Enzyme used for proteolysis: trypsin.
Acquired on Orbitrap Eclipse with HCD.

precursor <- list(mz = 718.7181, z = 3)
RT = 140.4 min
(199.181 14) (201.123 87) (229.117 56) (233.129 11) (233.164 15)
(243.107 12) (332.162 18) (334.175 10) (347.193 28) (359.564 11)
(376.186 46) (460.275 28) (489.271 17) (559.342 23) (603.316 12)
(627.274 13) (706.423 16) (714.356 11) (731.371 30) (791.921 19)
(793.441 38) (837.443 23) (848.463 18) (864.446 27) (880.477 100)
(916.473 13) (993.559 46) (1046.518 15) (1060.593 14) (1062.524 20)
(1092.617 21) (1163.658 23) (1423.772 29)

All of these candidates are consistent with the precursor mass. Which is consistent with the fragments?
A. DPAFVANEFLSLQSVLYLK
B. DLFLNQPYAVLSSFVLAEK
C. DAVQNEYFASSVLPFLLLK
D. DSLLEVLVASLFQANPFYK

B, namely DLFLNQPYAVLSSFVLAEK.

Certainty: 99%
Assigned peaks:
| m/z | ion |
|---|---|
| 201.123 | a2 |
| 229.117 | b2 |
| 243.107 | int(NQ) |
| 332.162 | int(PYA) |
| 334.175 | int(YAV) |
| 347.193 | y3 |
| 376.186 | b3 |
| 460.275 | y4 |
| 489.271 | b4 |
| 559.342 | y5 |
| 603.316 | b5 |
| 706.423 | y6 |
| 714.356 | b6-NH3 |
| 731.371 | b6 |
| 793.441 | y7 |
| 880.477 | y8 |
| 993.559 | y9 |
| 1062.524 | b9 |
| 1092.617 | y10 |
| 1163.658 | y11 |
| 1423.772 | y13 |